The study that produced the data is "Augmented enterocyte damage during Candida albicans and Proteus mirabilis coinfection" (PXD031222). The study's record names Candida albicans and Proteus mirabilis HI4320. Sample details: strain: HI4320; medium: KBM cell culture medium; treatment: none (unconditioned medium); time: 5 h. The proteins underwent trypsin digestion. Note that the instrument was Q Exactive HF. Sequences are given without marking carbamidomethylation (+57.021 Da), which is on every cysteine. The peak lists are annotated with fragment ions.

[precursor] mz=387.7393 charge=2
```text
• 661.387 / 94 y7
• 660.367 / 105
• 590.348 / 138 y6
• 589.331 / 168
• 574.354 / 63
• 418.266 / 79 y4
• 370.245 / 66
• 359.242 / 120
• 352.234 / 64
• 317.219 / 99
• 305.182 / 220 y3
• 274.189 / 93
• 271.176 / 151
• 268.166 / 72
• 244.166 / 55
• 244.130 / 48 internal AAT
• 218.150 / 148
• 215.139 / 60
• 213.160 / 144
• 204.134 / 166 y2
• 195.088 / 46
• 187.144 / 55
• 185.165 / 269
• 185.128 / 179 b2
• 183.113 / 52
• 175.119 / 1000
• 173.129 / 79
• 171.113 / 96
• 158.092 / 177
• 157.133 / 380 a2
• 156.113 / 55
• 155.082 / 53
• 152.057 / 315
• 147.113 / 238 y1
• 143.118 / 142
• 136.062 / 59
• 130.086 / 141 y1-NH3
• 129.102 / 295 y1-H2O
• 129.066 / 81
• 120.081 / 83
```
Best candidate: LAATLTGK
Probability: 0.99
Not ruled out: none
Modified residues: none
Monoisotopic mass: 773.4647 Da
Error: -0.8 ppm
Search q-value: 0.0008
Source protein: Outer membrane protein (PMI0044, B4F2Y0)
Location: 188-195
Taxon: Proteus mirabilis